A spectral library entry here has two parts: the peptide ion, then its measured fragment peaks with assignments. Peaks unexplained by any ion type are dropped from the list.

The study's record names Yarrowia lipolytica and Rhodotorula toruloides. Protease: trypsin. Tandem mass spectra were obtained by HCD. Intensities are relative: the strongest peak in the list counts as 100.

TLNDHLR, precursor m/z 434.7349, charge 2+
- {175.118, 16} (y1)
- {187.143, 90} (a2)
- {215.138, 15} (b2)
- {288.205, 6} (y2)
- {327.668, 16} (y5^2)
- {384.213, 10} (y6^2)
- {425.260, 27} (y3)
- {540.286, 16} (y4)
- {637.303, 7} (y5-NH3)
- {654.331, 100} (y5)
- {767.408, 9} (y6)
P(correct): 99%

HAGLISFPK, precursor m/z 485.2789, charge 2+
- {110.070, 62} (H immonium)
- {120.080, 14} (F immonium)
- {129.101, 14} (y1-H2O)
- {130.085, 4} (y1-NH3)
- {147.112, 16} (y1)
- {181.108, 27} (a2)
- {209.102, 72} (b2)
- {226.154, 19} (y2-H2O)
- {244.165, 100} (y2)
- {266.124, 4} (b3)
- {351.213, 6} (a4)
- {379.208, 14} (b4)
- {391.233, 11} (y3)
- {476.273, 21} (precursor-H2O^2)
- {478.266, 11} (y4)
- {492.292, 14} (b5)
- {561.315, 16} (b6-H2O)
- {579.325, 19} (b6)
- {591.349, 8} (y5)
- {698.399, 16} (a7)
- {704.433, 3} (y6)
- {708.385, 45} (b7-H2O)
- {726.393, 36} (b7)
- {761.456, 77} (y7)
- {832.492, 63} (y8)
P(correct): 99%

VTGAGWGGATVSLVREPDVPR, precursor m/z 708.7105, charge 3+
- {159.091, 3} (W immonium)
- {173.127, 10} (a2)
- {201.122, 9} (b2)
- {240.133, 11} (b3-H2O)
- {258.143, 4} (b3)
- {301.185, 5} (a4)
- {329.180, 4} (b4)
- {371.239, 16} (y3)
- {544.285, 4} (a6)
- {572.284, 4} (b6)
- {675.687, 8} (y20^3)
- {684.381, 6} (y12^2)
- {702.707, 12} (precursor-H2O^3)
- {719.904, 4} (y13^2)
- {748.414, 21} (y14^2)
- {776.924, 100} (y15^2)
- {869.964, 32} (y16^2)
- {898.475, 79} (y17^2)
- {933.993, 14} (y18^2)
- {962.504, 64} (y19^2)
- {1013.028, 11} (y20^2)
P(correct): 99%

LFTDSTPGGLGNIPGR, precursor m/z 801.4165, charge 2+
- {120.080, 6} (F immonium)
- {175.119, 6} (y1)
- {233.165, 8} (a2)
- {261.160, 11} (b2)
- {329.195, 24} (y3)
- {362.211, 5} (b3)
- {469.266, 10} (y10^2)
- {477.240, 6} (b4)
- {613.344, 5} (y6)
- {840.469, 6} (y9)
- {937.526, 100} (y10)
- {1038.575, 9} (y11)
- {1125.607, 8} (y12)
- {1240.626, 9} (y13)
- {1341.673, 15} (y14)
P(correct): 99%

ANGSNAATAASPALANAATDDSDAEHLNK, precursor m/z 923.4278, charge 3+
- {186.087, 22} (b2)
- {256.128, 20} (int ASP)
- {261.155, 27} (y2)
- {453.172, 24} (int DAEH)
- {511.296, 36} (y4)
- {515.220, 32} (b6)
- {569.223, 25} (b7-NH3)
- {808.387, 22} (y7-H2O)
- {913.435, 50} (y8)
- {926.937, 100} (y18^2)
- {1005.975, 47} (y20^2)
- {1028.453, 43} (y9)
- {1092.008, 40} (y22^2)
- {1127.519, 33} (y23^2)
- {1128.030, 85} (y23^2 13C)
- {1143.485, 33} (y10)
- {1244.531, 100} (y11)
- {1315.566, 70} (y12)
- {1386.599, 40} (y13)
- {1500.662, 58} (y14)
- {1571.690, 39} (y15)
P(correct): 99%